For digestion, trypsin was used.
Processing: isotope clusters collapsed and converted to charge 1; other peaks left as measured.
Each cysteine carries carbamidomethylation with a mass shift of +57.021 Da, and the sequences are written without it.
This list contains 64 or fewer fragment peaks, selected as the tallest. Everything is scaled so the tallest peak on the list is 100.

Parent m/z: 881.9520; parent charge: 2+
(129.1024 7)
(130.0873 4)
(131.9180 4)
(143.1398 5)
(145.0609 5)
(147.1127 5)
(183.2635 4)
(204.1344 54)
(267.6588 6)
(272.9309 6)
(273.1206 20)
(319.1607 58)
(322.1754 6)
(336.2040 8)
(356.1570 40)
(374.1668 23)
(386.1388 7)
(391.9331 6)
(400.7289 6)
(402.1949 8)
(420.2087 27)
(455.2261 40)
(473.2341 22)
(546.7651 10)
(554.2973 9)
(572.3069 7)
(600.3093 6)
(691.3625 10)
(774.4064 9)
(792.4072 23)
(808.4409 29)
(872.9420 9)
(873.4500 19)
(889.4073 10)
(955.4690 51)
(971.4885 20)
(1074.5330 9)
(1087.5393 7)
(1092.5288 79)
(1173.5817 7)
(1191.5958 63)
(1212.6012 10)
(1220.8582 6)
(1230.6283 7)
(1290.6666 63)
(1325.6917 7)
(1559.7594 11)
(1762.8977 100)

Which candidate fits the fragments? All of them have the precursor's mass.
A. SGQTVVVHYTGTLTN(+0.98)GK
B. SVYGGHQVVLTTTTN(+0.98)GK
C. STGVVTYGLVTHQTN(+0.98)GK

The answer is A, SGQTVVVHYTGTLTN(+0.98)GK. Matched b and y ion counts: 19 for A, 5 for B and 5 for C.

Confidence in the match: 99%
Marked peaks:
ion	m/z
y1-H2O	129.1024
y1-NH3	130.0873
b2	145.0609
y1	147.1127
y2	204.1344
b3	273.1206
y3	319.1607
internal-VVH	336.2040
b4-H2O	356.1570
b4	374.1668
y4-H2O	402.1949
y4	420.2087
b5-H2O	455.2261
b5	473.2341
y10^2	546.7651
b6-H2O	554.2973
b6	572.3069
y7	691.3625
y8-H2O	774.4064
y8	792.4072
b8	808.4409
precursor-H2O^2	872.9420
y9	955.4690
b9	971.4885
y10-H2O	1074.5330
y10	1092.5288
y11-H2O	1173.5817
y11	1191.5958
b12-H2O	1212.6012
y12	1290.6666
b13-H2O	1325.6917
b15	1559.7594
precursor	1762.8977